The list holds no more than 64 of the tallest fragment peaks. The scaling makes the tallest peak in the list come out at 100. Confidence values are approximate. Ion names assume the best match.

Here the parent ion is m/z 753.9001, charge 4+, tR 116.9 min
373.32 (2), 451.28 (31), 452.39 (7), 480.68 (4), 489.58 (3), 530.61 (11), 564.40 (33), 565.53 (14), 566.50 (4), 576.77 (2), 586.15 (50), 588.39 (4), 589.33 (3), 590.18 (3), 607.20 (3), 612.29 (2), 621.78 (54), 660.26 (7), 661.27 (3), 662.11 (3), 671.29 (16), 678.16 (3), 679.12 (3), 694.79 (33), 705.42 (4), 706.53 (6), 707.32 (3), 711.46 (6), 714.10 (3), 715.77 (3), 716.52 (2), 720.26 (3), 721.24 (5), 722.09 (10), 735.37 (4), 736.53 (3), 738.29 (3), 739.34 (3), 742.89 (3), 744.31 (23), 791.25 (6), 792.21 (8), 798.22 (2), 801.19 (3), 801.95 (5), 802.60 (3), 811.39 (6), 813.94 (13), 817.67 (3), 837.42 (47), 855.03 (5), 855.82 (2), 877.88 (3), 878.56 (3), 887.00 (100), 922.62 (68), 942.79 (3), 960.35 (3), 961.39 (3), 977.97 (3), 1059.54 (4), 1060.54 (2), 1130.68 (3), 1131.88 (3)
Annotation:
451.28 → y1
564.40 → y2
711.46 → y3
586.15 → y7(2+)
621.78 → y8(2+)
671.29 → y9(2+)
588.39 → b3
716.52 → b5
1059.54 → b8
530.61 → b8(2+)
1130.68 → b9
694.79 → b11(2+)
744.31 → b12(2+)
837.42 → b14(2+)
452.39 → y1 13C
565.53 → y2 13C
1060.54 → b8 13C
Rank 1: (+304.21)-AIVAGDEVAQEVDAVAPDC(+57.02)SFLK(+304.21) (confident)
Calculated mass: 3011.5771 Da; Error: -1.9 ppm; Share of listed intensity explained: 50%; Bonds covered: 12 of 22; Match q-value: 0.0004; Protein's organism: Mus musculus; Neutral mass: 3011.571 Da

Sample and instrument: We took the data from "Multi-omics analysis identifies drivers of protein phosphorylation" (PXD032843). The sample material stems from Mus musculus. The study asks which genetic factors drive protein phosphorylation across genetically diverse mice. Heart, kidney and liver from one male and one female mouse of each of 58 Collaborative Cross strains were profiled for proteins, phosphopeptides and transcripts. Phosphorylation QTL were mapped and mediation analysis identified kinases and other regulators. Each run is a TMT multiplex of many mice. Experimental condition: strain: Collaborative Cross strains (mixed in multiplex); material: kidney; treatment: fasted 6 hours; extract: Fe-NTA phosphopeptide enrichment; multiplexed samples: male and female mice of 58 Collaborative Cross strains plus pooled reference. Proteolytic enzyme: trypsin. Fragmentation was carried out by CID. Fragment m/z values are accurate only to about 0.5.